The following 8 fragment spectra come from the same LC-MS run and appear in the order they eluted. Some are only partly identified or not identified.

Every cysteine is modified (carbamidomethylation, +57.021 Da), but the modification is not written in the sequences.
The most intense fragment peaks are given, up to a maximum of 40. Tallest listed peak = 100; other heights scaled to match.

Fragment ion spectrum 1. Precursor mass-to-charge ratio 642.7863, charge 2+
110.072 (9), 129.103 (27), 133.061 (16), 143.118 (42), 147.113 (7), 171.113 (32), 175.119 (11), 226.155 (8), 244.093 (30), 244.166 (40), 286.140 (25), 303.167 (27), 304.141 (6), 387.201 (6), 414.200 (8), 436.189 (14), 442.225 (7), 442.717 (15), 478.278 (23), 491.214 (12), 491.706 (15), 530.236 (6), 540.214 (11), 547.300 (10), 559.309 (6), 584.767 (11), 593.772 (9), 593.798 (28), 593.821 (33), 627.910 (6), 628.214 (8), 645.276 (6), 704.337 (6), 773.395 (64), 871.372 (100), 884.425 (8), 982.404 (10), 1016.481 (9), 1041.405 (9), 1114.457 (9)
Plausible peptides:
1. GLDQPES[Phospho]PHPK (99%)
Modifications: phosphorylation on S7
Calculated monoisotopic mass: 1283.5547 Da
Mass error: +2.6 ppm
Share of listed intensity explained: 76%
Bonds covered: 7 of 10
Neutral mass: 1283.558 Da
Ions assigned:
110.072 9 Imm-H
129.103 27 y1-H2O
133.061 16 unassigned
143.118 42 a2
147.113 7 y1
171.113 32 b2
175.119 11 unassigned
226.155 8 y2-H2O
244.093 30 internal DQ
244.166 40 y2
286.140 25 b3
303.167 27 unassigned
304.141 6 unassigned
387.201 6 y7-H3PO4 2+
414.200 8 b4
436.189 14 y7 2+
442.225 7 unassigned
442.717 15 unassigned
478.278 23 y4
491.214 12 y8-H2O 2+
491.706 15 y8-NH3 2+
530.236 6 unassigned
540.214 11 unassigned
547.300 10 y5-H3PO4
559.309 6 unassigned
584.767 11 unassigned
593.772 9 unassigned
593.798 28 p-H3PO4 2+
593.821 33 unassigned
627.910 6 unassigned
628.214 8 internal PES[Phospho]PH
645.276 6 y5
704.337 6 unassigned
773.395 64 y7-H3PO4
871.372 100 y7
884.425 8 unassigned
982.404 10 y8-NH3
1016.481 9 y9-H3PO4
1041.405 9 b9
1114.457 9 y9

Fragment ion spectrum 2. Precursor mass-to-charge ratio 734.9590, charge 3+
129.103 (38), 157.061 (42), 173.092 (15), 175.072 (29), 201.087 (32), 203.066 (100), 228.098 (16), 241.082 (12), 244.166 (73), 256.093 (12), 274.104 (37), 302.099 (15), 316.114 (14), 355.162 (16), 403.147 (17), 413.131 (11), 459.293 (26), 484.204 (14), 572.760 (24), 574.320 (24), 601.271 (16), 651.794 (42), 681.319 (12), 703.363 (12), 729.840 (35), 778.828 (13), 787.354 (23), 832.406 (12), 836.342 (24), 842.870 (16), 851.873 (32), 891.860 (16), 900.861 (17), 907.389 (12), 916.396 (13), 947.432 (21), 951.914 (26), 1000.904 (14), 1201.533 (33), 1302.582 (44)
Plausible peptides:
1. SDAEEDGVTGS[Phospho]QDEEDSKPK (99%)
Modifications: phosphorylation on S11
Calculated monoisotopic mass: 2201.8485 Da
Mass error: +3.0 ppm
Share of listed intensity explained: 85%
Bonds covered: 11 of 19
From protein: Calnexin (Canx, P35564)
Neutral mass: 2201.855 Da
Ions assigned:
129.103 38 y1-H2O
157.061 42 unassigned
173.092 15 internal AE-CO
175.072 29 a2
201.087 32 internal AE
203.066 100 b2
228.098 16 unassigned
241.082 12 unassigned
244.166 73 y2
256.093 12 b3-H2O
274.104 37 b3
302.099 15 internal EDG
316.114 14 internal DAE
355.162 16 unassigned
403.147 17 b4
413.131 11 unassigned
459.293 26 y4
484.204 14 unassigned
572.760 24 y10-H3PO4 2+
574.320 24 y5
601.271 16 y11-H3PO4 2+
651.794 42 y12-H3PO4 2+
681.319 12 unassigned
703.363 12 y6
729.840 35 y14-H3PO4 2+
778.828 13 y14 2+
787.354 23 y15-H3PO4 2+
832.406 12 y7
836.342 24 y15 2+
842.870 16 unassigned
851.873 32 y16-H3PO4 2+
891.860 16 y16-H2O 2+
900.861 17 y16 2+
907.389 12 unassigned
916.396 13 y17-H3PO4 2+
947.432 21 y8
951.914 26 y18-H3PO4 2+
1000.904 14 y18 2+
1201.533 33 y11-H3PO4
1302.582 44 y12-H3PO4

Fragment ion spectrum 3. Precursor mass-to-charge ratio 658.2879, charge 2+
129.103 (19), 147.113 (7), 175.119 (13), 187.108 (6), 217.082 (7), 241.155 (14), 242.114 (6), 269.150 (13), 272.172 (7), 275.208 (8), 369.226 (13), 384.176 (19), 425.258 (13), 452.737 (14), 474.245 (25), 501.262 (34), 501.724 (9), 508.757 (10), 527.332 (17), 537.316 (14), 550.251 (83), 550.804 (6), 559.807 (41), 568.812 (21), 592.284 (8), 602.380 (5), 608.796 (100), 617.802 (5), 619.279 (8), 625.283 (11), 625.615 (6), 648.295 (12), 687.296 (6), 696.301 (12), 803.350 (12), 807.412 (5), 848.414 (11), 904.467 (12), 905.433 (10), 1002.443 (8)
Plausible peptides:
1. SEPPGSGS[Phospho]PAPPR (65%)
2. SEPPGS[Phospho]GSPAPPR (35%)
The site of the modification is ambiguous.
From protein: G patch domain-containing protein 8 (Gpatch8, A2A6A1)
Neutral mass: 1314.561 Da
Ions assigned, taking the likeliest candidate:
129.103 19 unassigned
147.113 7 unassigned
175.119 13 y1
187.108 6 unassigned
217.082 7 b2
241.155 14 unassigned
242.114 6 internal PGS
269.150 13 unassigned
272.172 7 y2
275.208 8 unassigned
369.226 13 y3
384.176 19 unassigned
425.258 13 unassigned
452.737 14 y10-H3PO4 2+
474.245 25 unassigned
501.262 34 y11-H3PO4 2+
501.724 9 y10 2+
508.757 10 unassigned
527.332 17 unassigned
537.316 14 y5
550.251 83 y11 2+
550.804 6 unassigned
559.807 41 unassigned
568.812 21 unassigned
592.284 8 unassigned
602.380 5 unassigned
608.796 100 unassigned
617.802 5 unassigned
619.279 8 unassigned
625.283 11 unassigned
625.615 6 unassigned
648.295 12 unassigned
687.296 6 unassigned
696.301 12 unassigned
803.350 12 unassigned
807.412 5 y9-H3PO4
848.414 11 unassigned
904.467 12 y10-H3PO4
905.433 10 unassigned
1002.443 8 y10

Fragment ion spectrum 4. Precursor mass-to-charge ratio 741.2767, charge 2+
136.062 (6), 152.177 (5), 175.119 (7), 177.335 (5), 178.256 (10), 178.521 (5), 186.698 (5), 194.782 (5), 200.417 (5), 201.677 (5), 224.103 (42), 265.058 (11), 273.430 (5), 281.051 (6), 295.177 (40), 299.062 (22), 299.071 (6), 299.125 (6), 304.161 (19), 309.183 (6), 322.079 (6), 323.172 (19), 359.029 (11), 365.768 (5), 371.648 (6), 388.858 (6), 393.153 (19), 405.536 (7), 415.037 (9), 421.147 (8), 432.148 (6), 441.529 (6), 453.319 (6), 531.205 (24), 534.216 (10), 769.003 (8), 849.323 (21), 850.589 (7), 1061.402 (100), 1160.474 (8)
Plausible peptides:
1. S[Phospho]PGVPDAEDDDER (99%)
Modifications: phosphorylation on S1
Calculated monoisotopic mass: 1480.5355 Da
Mass error: +2.2 ppm
Share of listed intensity explained: 57%
Bonds covered: 7 of 12
From protein: Retrotransposon-derived protein PEG10 (Peg10, Q7TN75)
Neutral mass: 1480.539 Da
Ions assigned:
136.062 6 unassigned
152.177 5 unassigned
175.119 7 y1
177.335 5 unassigned
178.256 10 unassigned
178.521 5 unassigned
186.698 5 unassigned
194.782 5 unassigned
200.417 5 unassigned
201.677 5 unassigned
224.103 42 b3-H3PO4
265.058 11 b2
273.430 5 unassigned
281.051 6 unassigned
295.177 40 unassigned
299.062 22 unassigned
299.071 6 unassigned
299.125 6 unassigned
304.161 19 y2
309.183 6 unassigned
322.079 6 b3
323.172 19 b4-H3PO4
359.029 11 unassigned
365.768 5 unassigned
371.648 6 unassigned
388.858 6 unassigned
393.153 19 a4
405.536 7 unassigned
415.037 9 unassigned
421.147 8 b4
432.148 6 unassigned
441.529 6 unassigned
453.319 6 unassigned
531.205 24 y9 2+
534.216 10 y4
769.003 8 unassigned
849.323 21 y7
850.589 7 unassigned
1061.402 100 y9
1160.474 8 y10

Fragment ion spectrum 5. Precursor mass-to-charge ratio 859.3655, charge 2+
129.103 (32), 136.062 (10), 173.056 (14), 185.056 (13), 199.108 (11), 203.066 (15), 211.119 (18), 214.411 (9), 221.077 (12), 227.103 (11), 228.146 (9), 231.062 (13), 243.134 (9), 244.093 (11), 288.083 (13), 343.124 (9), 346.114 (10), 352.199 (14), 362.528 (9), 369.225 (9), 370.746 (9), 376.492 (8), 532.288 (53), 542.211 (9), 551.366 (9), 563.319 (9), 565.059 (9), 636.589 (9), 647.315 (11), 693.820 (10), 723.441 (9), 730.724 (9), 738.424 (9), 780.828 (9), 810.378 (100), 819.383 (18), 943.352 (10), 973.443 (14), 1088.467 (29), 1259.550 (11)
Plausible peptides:
1. ARPTTDS[Phospho]FDDYPPR (55%)
2. ARPTT[Phospho]DSFDDYPPR (20%)
3. ARPT[Phospho]TDSFDDYPPR (15%)
The site of the modification is ambiguous.
From protein: Eukaryotic translation initiation factor 4B (Eif4b, Q8BGD9)
Neutral mass: 1716.716 Da
Ions assigned, taking the likeliest candidate:
129.103 32 unassigned
136.062 10 unassigned
173.056 14 unassigned
185.056 13 unassigned
199.108 11 internal PT
203.066 15 internal DD-CO
211.119 18 b2-NH3
214.411 9 unassigned
221.077 12 unassigned
227.103 11 unassigned
228.146 9 b2
231.062 13 internal DD
243.134 9 unassigned
244.093 11 unassigned
288.083 13 unassigned
343.124 9 unassigned
346.114 10 unassigned
352.199 14 y3-NH3
362.528 9 unassigned
369.225 9 y3
370.746 9 unassigned
376.492 8 unassigned
532.288 53 y4
542.211 9 unassigned
551.366 9 unassigned
563.319 9 unassigned
565.059 9 unassigned
636.589 9 unassigned
647.315 11 y5
693.820 10 unassigned
723.441 9 unassigned
730.724 9 unassigned
738.424 9 unassigned
780.828 9 unassigned
810.378 100 p-H3PO4 2+
819.383 18 unassigned
943.352 10 unassigned
973.443 14 b9-H3PO4
1088.467 29 b10-H3PO4
1259.550 11 unassigned

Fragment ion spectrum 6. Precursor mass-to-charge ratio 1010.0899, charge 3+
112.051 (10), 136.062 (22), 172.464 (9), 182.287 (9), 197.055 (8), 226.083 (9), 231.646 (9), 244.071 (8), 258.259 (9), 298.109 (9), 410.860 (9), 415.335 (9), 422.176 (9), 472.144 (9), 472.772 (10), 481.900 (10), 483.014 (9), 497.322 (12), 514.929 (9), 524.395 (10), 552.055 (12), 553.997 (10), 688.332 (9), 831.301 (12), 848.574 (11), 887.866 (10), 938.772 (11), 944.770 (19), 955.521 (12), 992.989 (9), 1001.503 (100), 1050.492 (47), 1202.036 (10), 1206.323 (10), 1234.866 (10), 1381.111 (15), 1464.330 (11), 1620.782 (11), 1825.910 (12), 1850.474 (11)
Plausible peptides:
1. VS[Phospho]DSESEDPPRPQAS[Phospho]DSESEELPKPR (10%)
2. VSDS[Phospho]ESEDPPRPQAS[Phospho]DSESEELPKPR (10%)
3. VS[Phospho]DSESEDPPRPQASDS[Phospho]ESEELPKPR (10%)
4. VSDS[Phospho]ESEDPPRPQASDS[Phospho]ESEELPKPR (10%)
5. something else (60%)
The site of the modification is ambiguous.
Neutral mass: 3027.248 Da
Ions assigned, taking the likeliest candidate:
112.051 10 unassigned
136.062 22 unassigned
172.464 9 unassigned
182.287 9 unassigned
197.055 8 unassigned
226.083 9 unassigned
231.646 9 unassigned
244.071 8 unassigned
258.259 9 unassigned
298.109 9 unassigned
410.860 9 unassigned
415.335 9 unassigned
422.176 9 unassigned
472.144 9 unassigned
472.772 10 unassigned
481.900 10 unassigned
483.014 9 unassigned
497.322 12 y4
514.929 9 unassigned
524.395 10 unassigned
552.055 12 unassigned
553.997 10 unassigned
688.332 9 unassigned
831.301 12 b8-H3PO4
848.574 11 unassigned
887.866 10 unassigned
938.772 11 unassigned
944.770 19 unassigned
955.521 12 y8
992.989 9 unassigned
1001.503 100 y18-H3PO4 2+
1050.492 47 y18 2+
1202.036 10 unassigned
1206.323 10 unassigned
1234.866 10 unassigned
1381.111 15 unassigned
1464.330 11 unassigned
1620.782 11 unassigned
1825.910 12 unassigned
1850.474 11 unassigned

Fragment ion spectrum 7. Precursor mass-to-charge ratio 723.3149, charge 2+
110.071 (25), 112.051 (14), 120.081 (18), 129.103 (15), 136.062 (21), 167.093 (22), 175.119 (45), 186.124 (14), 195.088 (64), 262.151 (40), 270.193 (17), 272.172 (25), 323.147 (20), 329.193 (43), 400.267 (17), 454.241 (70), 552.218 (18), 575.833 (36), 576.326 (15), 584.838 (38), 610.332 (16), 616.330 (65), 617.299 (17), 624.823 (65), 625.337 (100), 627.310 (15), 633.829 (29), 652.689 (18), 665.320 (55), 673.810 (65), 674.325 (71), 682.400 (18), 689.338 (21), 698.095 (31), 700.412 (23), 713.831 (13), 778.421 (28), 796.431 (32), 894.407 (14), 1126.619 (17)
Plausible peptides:
1. RIS[Phospho]DPLTSS[Phospho]PGR (70%)
2. RIS[Phospho]DPLTS[Phospho]SPGR (15%)
3. RIS[Phospho]DPLT[Phospho]SSPGR (5%)
The site of the modification is ambiguous.
From protein: DNA replication licensing factor MCM2 (Mcm2, P97310)
Neutral mass: 1444.615 Da
Ions assigned, taking the likeliest candidate:
110.071 25 unassigned
112.051 14 unassigned
120.081 18 unassigned
129.103 15 unassigned
136.062 21 unassigned
167.093 22 unassigned
175.119 45 y1
186.124 14 unassigned
195.088 64 unassigned
262.151 40 unassigned
270.193 17 b2
272.172 25 unassigned
323.147 20 unassigned
329.193 43 y3
400.267 17 unassigned
454.241 70 b4-H3PO4
552.218 18 b4
575.833 36 unassigned
576.326 15 unassigned
584.838 38 unassigned
610.332 16 unassigned
616.330 65 unassigned
617.299 17 unassigned
624.823 65 unassigned
625.337 100 unassigned
627.310 15 unassigned
633.829 29 unassigned
652.689 18 unassigned
665.320 55 unassigned
673.810 65 unassigned
674.325 71 p-H3PO4 2+
682.400 18 unassigned
689.338 21 unassigned
698.095 31 unassigned
700.412 23 unassigned
713.831 13 unassigned
778.421 28 unassigned
796.431 32 y8-H3PO4
894.407 14 y8
1126.619 17 unassigned

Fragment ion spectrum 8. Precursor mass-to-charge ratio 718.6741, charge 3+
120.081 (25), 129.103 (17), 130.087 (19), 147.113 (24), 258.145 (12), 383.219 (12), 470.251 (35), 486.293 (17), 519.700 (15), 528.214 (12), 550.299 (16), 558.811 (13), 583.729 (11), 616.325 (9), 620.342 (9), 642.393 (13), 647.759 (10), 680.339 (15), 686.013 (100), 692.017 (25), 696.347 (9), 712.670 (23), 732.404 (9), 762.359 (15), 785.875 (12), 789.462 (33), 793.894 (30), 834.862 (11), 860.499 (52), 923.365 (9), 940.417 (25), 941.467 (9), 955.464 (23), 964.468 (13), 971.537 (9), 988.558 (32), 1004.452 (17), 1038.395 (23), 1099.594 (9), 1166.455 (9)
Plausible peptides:
1. FPRS[Phospho]PEEDQQAFRPLEK (99%)
Modifications: phosphorylation on S4
Calculated monoisotopic mass: 2152.9943 Da
Mass error: +2.9 ppm
Share of listed intensity explained: 86%
Bonds covered: 9 of 16
From protein: Nestin (Nes, Q6P5H2)
Neutral mass: 2153.000 Da
Ions assigned:
120.081 25 Imm-F
129.103 17 y1-H2O
130.087 19 y1-NH3
147.113 24 y1
258.145 12 y2-H2O
383.219 12 b3-H2O
470.251 35 b4-H3PO4
486.293 17 y4
519.700 15 b8 2+
528.214 12 unassigned
550.299 16 y9-NH3 2+
558.811 13 y9 2+
583.729 11 b9 2+
616.325 9 y10 2+
620.342 9 unassigned
642.393 13 y5
647.759 10 b10 2+
680.339 15 unassigned
686.013 100 p-H3PO4 3+
692.017 25 unassigned
696.347 9 b6-H3PO4
712.670 23 p-H2O 3+
732.404 9 unassigned
762.359 15 unassigned
785.875 12 b13-H3PO4 2+
789.462 33 y6
793.894 30 y13 2+
834.862 11 b13 2+
860.499 52 y7
923.365 9 b7
940.417 25 b8-H3PO4
941.467 9 unassigned
955.464 23 b16-H3PO4 2+
964.468 13 unassigned
971.537 9 y8-NH3
988.558 32 y8
1004.452 17 b16 2+
1038.395 23 b8
1099.594 9 y9-NH3
1166.455 9 b9

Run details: Sampled organism(s): Mus musculus. Conditions of this sample: material: cerebellar neural progenitor cells (primary culture); extract: phosphopeptides. Protein cleavage by trypsin. Note that the instrument was LTQ Orbitrap Elite.